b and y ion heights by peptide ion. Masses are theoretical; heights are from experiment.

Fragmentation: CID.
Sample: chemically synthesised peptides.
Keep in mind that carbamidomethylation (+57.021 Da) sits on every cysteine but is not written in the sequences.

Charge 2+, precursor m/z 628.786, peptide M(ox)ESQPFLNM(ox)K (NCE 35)
-----
277.0853/183 = b(2)
294.1482/31 = y(2)
334.6754/1 = y(5)(2+)
364.1173/73 = b(3)
383.2018/35 = y(6)(2+)
408.1911/240 = y(3)
447.2311/6 = y(7)(2+)
490.7471/15 = y(8)(2+)
492.1759/290 = b(4)
521.2752/133 = y(4)
555.2684/7 = y(9)(2+)
589.2286/14 = b(5)
668.3436/38 = y(5)
736.2971/50 = b(6)
765.3964/999 = y(6)
849.3811/172 = b(7)
893.4550/103 = y(7)
963.4241/46 = b(8)
980.4870/276 = y(8)
1109.5295/12 = y(9)
1110.4595/26 = b(9)
-----

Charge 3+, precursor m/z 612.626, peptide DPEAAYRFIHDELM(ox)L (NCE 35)
-----
213.0870/8 = b(2)
279.1373/27 = y(2)
342.1296/17 = b(3)
387.1786/2 = y(6)(2+)
392.2214/10 = y(3)
402.1878/12 = b(7)(2+)
413.1667/16 = b(4)
475.7220/4 = b(8)(2+)
484.2038/14 = b(5)
517.2548/22 = y(8)(2+)
521.2640/7 = y(4)
532.2640/7 = b(9)(2+)
595.3054/68 = y(9)(2+)
600.7935/24 = b(10)(2+)
636.2909/2 = y(5)
647.2672/15 = b(6)
658.3069/18 = b(11)(2+)
676.8370/23 = y(10)(2+)
712.3556/56 = y(11)(2+)
722.8282/66 = b(12)(2+)
747.8741/71 = y(12)(2+)
773.3498/10 = y(6)
779.3702/380 = b(13)(2+)
803.3682/19 = b(7)
812.3954/60 = y(13)(2+)
852.8879/999 = b(14)(2+)
886.4339/2 = y(7)
950.4366/2 = b(8)
1033.5023/5 = y(8)
1063.5208/5 = b(9)
1189.6034/1 = y(9)
1200.5796/2 = b(10)
1315.6066/1 = b(11)
1444.6492/1 = b(12)
-----

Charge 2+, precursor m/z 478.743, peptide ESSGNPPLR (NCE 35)
-----
175.1190/723 = y(1)
217.0819/110 = b(2)
241.6579/162 = y(4)(2+)
288.2030/137 = y(2)
298.6794/87 = y(5)(2+)
304.1139/40 = b(3)
327.1901/71 = y(6)(2+)
361.1354/56 = b(4)
370.7061/211 = y(7)(2+)
385.2558/999 = y(3)
414.2221/88 = y(8)(2+)
475.1783/2 = b(5)
482.3085/919 = y(4)
572.2311/55 = b(6)
596.3515/279 = y(5)
653.3729/167 = y(6)
669.2839/63 = b(7)
740.4050/251 = y(7)
782.3679/267 = b(8)
827.4370/34 = y(8)
-----

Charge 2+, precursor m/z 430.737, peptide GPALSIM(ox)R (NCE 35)
-----
155.0815/113 = b(2)
175.1190/57 = y(1)
226.1186/212 = b(3)
318.1809/10 = y(5)(2+)
322.1544/74 = y(2)
339.2027/270 = b(4)
353.6995/42 = y(6)(2+)
402.2258/122 = y(7)(2+)
426.2347/1 = b(5)
435.2384/20 = y(3)
522.2704/999 = y(4)
539.3188/29 = b(6)
635.3545/390 = y(5)
686.3542/28 = b(7)
706.3916/219 = y(6)
803.4444/1 = y(7)
-----

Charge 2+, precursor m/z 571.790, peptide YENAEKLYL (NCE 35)
-----
293.1132/444 = b(2)
295.1652/414 = y(2)
333.1971/1 = y(5)(2+)
407.1561/113 = b(3)
408.2493/57 = y(3)
424.7111/52 = b(7)(2+)
425.7371/36 = y(7)(2+)
478.1932/145 = b(4)
490.2584/9 = y(8)(2+)
506.2427/471 = b(8)(2+)
536.3442/167 = y(4)
607.2358/160 = b(5)
665.3868/284 = y(5)
735.3308/100 = b(6)
736.4240/218 = y(6)
848.4149/866 = b(7)
850.4669/999 = y(7)
979.5095/39 = y(8)
1011.4782/690 = b(8)
-----

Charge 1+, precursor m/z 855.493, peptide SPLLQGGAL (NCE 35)
-----
260.1605/3 = y(3)
298.1761/81 = b(3)
317.1819/9 = y(4)
411.2602/114 = b(4)
445.2405/207 = y(5)
539.3188/393 = b(5)
558.3246/184 = y(6)
596.3402/205 = b(6)
653.3617/165 = b(7)
671.4086/67 = y(7)
724.3988/999 = b(8)
768.4614/28 = y(8)
-----

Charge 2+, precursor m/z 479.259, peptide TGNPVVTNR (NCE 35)
-----
159.0764/32 = b(2)
175.1190/16 = y(1)
245.1426/37 = y(4)(2+)
273.1194/177 = b(3)
289.1619/36 = y(2)
294.6768/3 = y(5)(2+)
343.2032/197 = y(6)(2+)
370.1721/24 = b(4)
390.2096/246 = y(3)
400.2247/383 = y(7)(2+)
428.7354/12 = y(8)(2+)
469.2405/162 = b(5)
489.2780/188 = y(4)
568.3090/105 = b(6)
588.3464/72 = y(5)
669.3566/18 = b(7)
685.3992/999 = y(6)
783.3995/9 = b(8)
799.4421/36 = y(7)
856.4636/6 = y(8)
-----

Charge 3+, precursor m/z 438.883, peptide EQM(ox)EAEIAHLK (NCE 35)
-----
147.1128/19 = y(1)
199.1315/33 = y(3)(2+)
234.6501/55 = y(4)(2+)
258.1085/9 = b(2)
260.1969/51 = y(2)
291.1921/254 = y(5)(2+)
355.7134/175 = y(6)(2+)
391.2320/409 = y(7)(2+)
397.2558/46 = y(3)
455.7533/602 = y(8)(2+)
468.2929/142 = y(4)
529.2710/999 = y(9)(2+)
534.1865/32 = b(4)
581.3770/106 = y(5)
584.7688/44 = b(10)(2+)
593.3002/13 = y(10)(2+)
605.2236/19 = b(5)
710.4196/34 = y(6)
734.2662/56 = b(6)
781.4567/4 = y(7)
847.3502/2 = b(7)
910.4993/1 = y(8)
918.3873/1 = b(8)
-----

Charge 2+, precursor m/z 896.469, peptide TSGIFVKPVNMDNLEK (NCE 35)
-----
276.1554/19 = y(2)
359.1925/30 = b(4)
389.2395/26 = y(3)
503.2824/127 = y(4)
506.2609/71 = b(5)
522.2979/22 = b(10)(2+)
530.2606/12 = y(9)(2+)
594.3081/35 = y(10)(2+)
605.3293/144 = b(6)
618.3093/28 = y(5)
643.8423/23 = y(11)(2+)
645.3315/17 = b(12)(2+)
702.3530/35 = b(13)(2+)
717.3765/108 = y(12)(2+)
733.4243/58 = b(7)
749.3498/63 = y(6)
758.8951/77 = b(14)(2+)
773.9185/51 = y(13)(2+)
802.4293/101 = y(14)(2+)
830.4771/31 = b(8)
845.9453/36 = y(15)(2+)
863.3928/72 = y(7)
929.5455/31 = b(9)
962.4612/28 = y(8)
1043.5884/65 = b(10)
1059.5139/999 = y(9)
1174.6289/33 = b(11)
1187.6089/345 = y(10)
1286.6772/141 = y(11)
1289.6559/153 = b(12)
1403.6987/21 = b(13)
1433.7457/132 = y(12)
1516.7828/31 = b(14)
1546.8298/5 = y(13)
1603.8512/2 = y(14)
1645.8254/59 = b(15)
-----

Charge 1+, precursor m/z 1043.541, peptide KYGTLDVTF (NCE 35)
-----
349.1870/6 = b(3)
366.2024/3 = y(3)
450.2347/8 = b(4)
481.2293/13 = y(4)
563.3188/133 = b(5)
594.3134/11 = y(5)
678.3457/599 = b(6)
695.3610/13 = y(6)
752.3825/46 = y(7)
777.4141/999 = b(7)
878.4618/942 = b(8)
915.4458/157 = y(8)
-----